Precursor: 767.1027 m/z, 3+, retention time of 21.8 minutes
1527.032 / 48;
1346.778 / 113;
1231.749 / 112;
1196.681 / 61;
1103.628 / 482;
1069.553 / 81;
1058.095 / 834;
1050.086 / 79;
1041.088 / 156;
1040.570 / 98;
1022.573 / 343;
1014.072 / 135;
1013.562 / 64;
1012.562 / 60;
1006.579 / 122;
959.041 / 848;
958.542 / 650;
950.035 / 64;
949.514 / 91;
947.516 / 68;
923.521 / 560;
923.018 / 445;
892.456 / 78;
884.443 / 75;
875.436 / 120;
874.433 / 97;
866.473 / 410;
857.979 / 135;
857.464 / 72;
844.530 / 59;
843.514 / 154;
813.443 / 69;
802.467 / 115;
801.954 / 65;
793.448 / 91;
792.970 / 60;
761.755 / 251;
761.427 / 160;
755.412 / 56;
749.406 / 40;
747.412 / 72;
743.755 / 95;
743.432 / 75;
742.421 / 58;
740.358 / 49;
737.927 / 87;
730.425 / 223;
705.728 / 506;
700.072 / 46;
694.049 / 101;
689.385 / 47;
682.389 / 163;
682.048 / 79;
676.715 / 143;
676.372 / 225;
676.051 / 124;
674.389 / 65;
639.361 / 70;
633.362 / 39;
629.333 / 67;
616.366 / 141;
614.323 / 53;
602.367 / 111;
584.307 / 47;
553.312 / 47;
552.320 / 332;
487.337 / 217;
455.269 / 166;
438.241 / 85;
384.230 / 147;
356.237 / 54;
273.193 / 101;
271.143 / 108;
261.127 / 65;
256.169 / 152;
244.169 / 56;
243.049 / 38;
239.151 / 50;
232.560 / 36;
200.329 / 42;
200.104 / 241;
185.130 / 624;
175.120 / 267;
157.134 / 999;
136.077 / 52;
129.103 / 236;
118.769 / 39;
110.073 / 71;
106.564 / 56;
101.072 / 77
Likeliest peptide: AIAQAIEQKDKPYLQDLAKR, probability 99%
Modified residues: none
Calculated mass: 2298.2696 Da
Explained intensity: 76%
Cleavages seen: 16 of 19
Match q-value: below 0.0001
Organism: Acididesulfobacillus acetoxydans
Identified fragments: 157.134 -> a2, 959.041 -> y16^2+ iso1, 1058.095 -> y18^2+, 958.542 -> y16^2+, 185.130 -> b2, 923.521 -> y15^2+ iso1, 705.728 -> y18^3+, 1103.628 -> y9, 923.018 -> y15^2+, 866.473 -> y14^2+, 1022.573 -> y17^2+, 552.320 -> y9^2+, 175.120 -> y1, 761.755 -> prec-17^3+ iso1, 200.104 -> internal-AQ, 730.425 -> y6, 487.337 -> y4, 455.269 -> b5, 682.389 -> y17^3+ iso1, 761.427 -> prec-17^3+, 843.514 -> y7, 256.169 -> b3, 384.230 -> b4, 616.366 -> y10^2+, 1014.072 -> y17-17^2+, 857.979 -> y14-17^2+, 1006.579 -> y8, 1346.778 -> y11, 1231.749 -> y10, 602.367 -> y5, 271.143 -> internal-AQA, 793.448 -> y13-17^2+, 949.514 -> y16-18^2+, 737.927 -> y12^2+, 438.241 -> b5-17, 682.048 -> y17^3+, 101.072 -> imm(Q), 857.464 -> y14-18^2+, 801.954 -> y13^2+, 261.127 -> internal-PY, 1013.562 -> y17-18^2+, 950.035 -> y16-17^2+, 1196.681 -> b11, 244.169 -> y4^2+, 136.077 -> imm(Y)

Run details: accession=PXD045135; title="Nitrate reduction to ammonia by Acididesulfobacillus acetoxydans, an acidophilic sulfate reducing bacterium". The sample comes from Acididesulfobacillus acetoxydans. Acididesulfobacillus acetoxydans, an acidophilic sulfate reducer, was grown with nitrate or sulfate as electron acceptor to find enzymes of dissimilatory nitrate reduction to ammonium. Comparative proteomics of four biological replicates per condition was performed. Sample conditions: strain: DSM 29876; material: cells; medium: anoxic basal medium with glycerol and yeast extract; time: mid-exponential phase; treatment: sulfate as electron acceptor (20 mM sulfate). Protease: trypsin. Instrument = Orbitrap Exploris 480; fragmentation = HCD.